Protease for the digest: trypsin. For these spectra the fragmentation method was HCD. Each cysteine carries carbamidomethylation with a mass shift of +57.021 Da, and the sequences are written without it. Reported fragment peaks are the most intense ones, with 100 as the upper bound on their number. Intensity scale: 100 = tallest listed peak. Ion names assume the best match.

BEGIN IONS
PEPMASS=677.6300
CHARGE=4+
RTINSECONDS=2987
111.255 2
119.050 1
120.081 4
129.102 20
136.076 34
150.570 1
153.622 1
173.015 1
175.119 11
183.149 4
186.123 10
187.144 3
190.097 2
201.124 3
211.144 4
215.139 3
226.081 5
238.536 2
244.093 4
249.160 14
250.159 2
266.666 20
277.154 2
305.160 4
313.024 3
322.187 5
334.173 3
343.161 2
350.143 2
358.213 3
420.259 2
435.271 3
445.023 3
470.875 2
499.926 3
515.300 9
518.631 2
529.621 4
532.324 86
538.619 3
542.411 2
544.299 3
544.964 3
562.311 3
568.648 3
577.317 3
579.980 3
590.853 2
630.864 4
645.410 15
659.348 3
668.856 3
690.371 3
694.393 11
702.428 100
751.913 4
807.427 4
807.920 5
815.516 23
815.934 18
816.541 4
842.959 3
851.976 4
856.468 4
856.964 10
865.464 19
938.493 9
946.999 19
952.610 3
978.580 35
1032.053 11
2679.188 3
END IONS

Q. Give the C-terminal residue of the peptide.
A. Arginine, symbol R.

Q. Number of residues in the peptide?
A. 23 amino acid residues.

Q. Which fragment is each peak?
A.
175.12 → y1
322.19 → y2
435.27 → y3
532.32 → y4
266.67 → y4^2
645.41 → y5
702.43 → y6
815.52 → y7
978.58 → y8
186.12 → b2
694.39 → b12^2
815.93 → b14^2
865.46 → b15^2
577.32 → b15^3
947.00 → b16^2
1032.05 → b18^2
305.16 → y2-NH3
515.30 → y4-NH3
807.43 → b14-NH3^2
856.47 → b15-H2O^2
856.96 → b15-NH3^2
938.49 → b16-NH3^2
183.15 → internal LP-CO
201.12 → internal TV
211.14 → internal LP
226.08 → internal NE-H2O
244.09 → internal NE
249.16 → internal YL-CO
277.15 → internal YL
334.17 → internal YLG
343.16 → internal NEV
358.21 → internal PIF
120.08 → Imm-F
136.08 → Imm-Y

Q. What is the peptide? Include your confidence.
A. GKKFNARKETVQNEVYLGLPIFR
Posterior probability: 98%